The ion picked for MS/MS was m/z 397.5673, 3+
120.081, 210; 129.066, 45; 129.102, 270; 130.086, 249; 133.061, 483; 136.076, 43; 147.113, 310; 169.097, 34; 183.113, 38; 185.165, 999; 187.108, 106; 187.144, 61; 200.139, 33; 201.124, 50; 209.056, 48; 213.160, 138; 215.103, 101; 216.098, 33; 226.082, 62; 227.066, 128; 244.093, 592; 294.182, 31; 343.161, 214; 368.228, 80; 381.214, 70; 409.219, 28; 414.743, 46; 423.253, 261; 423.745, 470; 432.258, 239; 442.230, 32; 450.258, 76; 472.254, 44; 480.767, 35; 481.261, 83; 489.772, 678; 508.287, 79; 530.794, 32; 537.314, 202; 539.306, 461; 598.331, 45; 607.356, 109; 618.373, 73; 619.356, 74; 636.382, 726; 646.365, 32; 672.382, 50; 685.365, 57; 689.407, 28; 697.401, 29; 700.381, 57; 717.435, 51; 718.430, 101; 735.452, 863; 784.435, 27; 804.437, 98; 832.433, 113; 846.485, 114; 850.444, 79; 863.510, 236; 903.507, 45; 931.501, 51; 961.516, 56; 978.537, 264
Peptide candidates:
- LVDQVVRSFK: 99%
Modified residues: none; Theoretical neutral mass: 1189.6819 Da; From protein: WD repeat-containing protein 82 (LOC113501566, A0A7E5WCY0); Organism: Trichoplusia ni; Neutral mass: 1189.680 Da
Ion assignments: 147.113 y1 | 294.182 y2 | 381.214 y3 | 537.314 y4 | 636.382 y5 | 735.452 y6 | 368.228 y6++ | 863.510 y7 | 432.258 y7++ | 978.537 y8 | 489.772 y8++ | 539.306 y9++ | 213.160 b2 | 129.102 y1-H2O | 130.086 y1-NH3 | 618.373 y5-H2O | 619.356 y5-NH3 | 717.435 y6-H2O | 718.430 y6-NH3 | 846.485 y7-NH3 | 423.253 y7-H2O++ | 423.745 y7-NH3++ | 961.516 y8-NH3 | 480.767 y8-H2O++ | 481.261 y8-NH3++ | 530.794 y9-NH3++ | 185.165 a2 | 187.108 VD-CO internal | 215.103 VD internal | 216.098 DQ-CO internal | 244.093 DQ internal | 343.161 VDQ internal | 442.230 VDQV internal | 120.081 imm. F

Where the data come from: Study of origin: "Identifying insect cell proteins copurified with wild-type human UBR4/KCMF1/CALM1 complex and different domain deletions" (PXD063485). Organism: Trichoplusia ni. Recorded for this sample: strain: High Five cells; material: purified recombinant human UBR4/KCMF1/CALM1 complex with copurified insect proteins; extract: HisTrap affinity and size-exclusion purification. Peptides were produced with trypsin as the protease. How were the spectra acquired? On Orbitrap Exploris 480, using HCD.